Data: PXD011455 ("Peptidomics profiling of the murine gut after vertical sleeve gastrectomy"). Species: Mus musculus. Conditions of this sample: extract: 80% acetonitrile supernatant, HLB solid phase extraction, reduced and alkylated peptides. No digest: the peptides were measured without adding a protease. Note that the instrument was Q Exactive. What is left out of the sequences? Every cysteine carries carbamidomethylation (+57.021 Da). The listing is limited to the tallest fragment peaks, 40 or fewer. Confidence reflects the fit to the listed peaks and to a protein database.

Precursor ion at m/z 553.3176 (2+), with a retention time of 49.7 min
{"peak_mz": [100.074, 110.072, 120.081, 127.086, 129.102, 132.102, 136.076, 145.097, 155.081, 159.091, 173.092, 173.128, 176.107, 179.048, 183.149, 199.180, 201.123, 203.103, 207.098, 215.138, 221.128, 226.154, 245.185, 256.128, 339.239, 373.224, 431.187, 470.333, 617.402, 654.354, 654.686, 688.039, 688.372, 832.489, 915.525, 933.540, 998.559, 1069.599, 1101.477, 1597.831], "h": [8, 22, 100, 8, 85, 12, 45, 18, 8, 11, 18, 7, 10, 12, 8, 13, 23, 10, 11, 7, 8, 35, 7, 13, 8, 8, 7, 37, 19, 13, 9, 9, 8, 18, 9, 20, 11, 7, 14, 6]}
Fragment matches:
m/z 132.102: y1 +L
m/z 245.185: y2 +L
m/z 470.333: y4 +PK
m/z 617.402: y5 +F
m/z 832.489: y7 +SQ
m/z 933.540: y8 +T
m/z 173.092: b2 +AT
m/z 915.525: y8-H2O
m/z 155.081: b2-H2O
m/z 256.128: b3-H2O
m/z 145.097: a2
m/z 339.239: internal PKL
m/z 373.224: internal FPK
m/z 120.081: immonium F
Peptide: ATTSQFPKLL
Confidence: 99%
Could also be: n/a
PTMs: none
Formula: C51H84N12O15
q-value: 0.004
Protein: Lysosomal acid phosphatase (Acp2, P24638)